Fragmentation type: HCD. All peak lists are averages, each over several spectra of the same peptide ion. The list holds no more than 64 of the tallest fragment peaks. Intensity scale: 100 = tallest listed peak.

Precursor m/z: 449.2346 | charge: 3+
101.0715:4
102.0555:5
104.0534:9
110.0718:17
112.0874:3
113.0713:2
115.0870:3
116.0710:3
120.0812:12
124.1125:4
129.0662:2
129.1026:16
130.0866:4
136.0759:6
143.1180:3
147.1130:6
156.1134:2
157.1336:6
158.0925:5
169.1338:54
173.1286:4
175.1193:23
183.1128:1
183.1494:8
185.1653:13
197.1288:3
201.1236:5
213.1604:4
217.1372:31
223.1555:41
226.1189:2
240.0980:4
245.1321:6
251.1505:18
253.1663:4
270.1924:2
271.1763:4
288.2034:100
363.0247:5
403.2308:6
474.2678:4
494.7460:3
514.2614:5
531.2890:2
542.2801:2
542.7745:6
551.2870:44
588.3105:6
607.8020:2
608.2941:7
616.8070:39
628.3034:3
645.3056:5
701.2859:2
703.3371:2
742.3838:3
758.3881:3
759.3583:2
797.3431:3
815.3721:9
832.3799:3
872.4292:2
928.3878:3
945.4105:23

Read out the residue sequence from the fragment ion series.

The neutral mass calculated from the precursor m/z 449.2346 and charge 3+ is 1344.682 Da.

The y ions, taken from the C-terminus, build up from water plus a proton (19.018):
y1 175.1193: +156.1015 = R
y2 288.2034: +113.0841 = L/I
y3 403.2308: +115.0274 = D
y4 474.2678: +71.0370 = A
y5 588.3105: +114.0427 = N
y6 703.3371: +115.0266 = D
y7 832.3799: +129.0428 = E
Going from the last y ion to the whole peptide (MH+): 513.31 = an unread stretch

For the b series, read from the N-terminus and start from a proton (1.007):
b2 245.1321: +244.1248 = a gap (could be F + P, or L/I + M, in either order)
b? 758.3881: +513.2560 = an unread stretch
b? 872.4292: +114.0411 = N

The complement of y 832.3799 lies 269.18 from b 245.1321: a gap (could be L/I + R, in either order)

These steps get as far as [244.1248][269.18]EDNADLR, leaving the gaps open. L is written for L/I.

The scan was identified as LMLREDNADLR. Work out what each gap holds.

244.1248: LM, 244.125 by calculation
269.18: LR, 269.185 by calculation
Its calculated mass is 1344.682 Da, and the precursor gives 1344.682.

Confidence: confident, 99%
Fragment annotation: 102.0555 immonium E | 104.0534 immonium M | 112.0874 immonium R-NH3 | 158.0925 y1-NH3 | 175.1193 y1 | 217.1372 a2 | 245.1321 b2 | 270.1924 y2-H2O | 271.1763 y2-NH3 | 288.2034 y2 | 403.2308 y3 | 474.2678 y4 | 494.7460 y8^2+ | 514.2614 int LRED | 542.2801 y9-H2O^2+ | 542.7745 y9-NH3^2+ | 551.2870 y9^2+ | 588.3105 y5 | 607.8020 y10-H2O^2+ | 608.2941 y10-NH3^2+ | 616.8070 y10^2+ | 703.3371 y6 | 758.3881 b6 | 832.3799 y7 | 872.4292 b7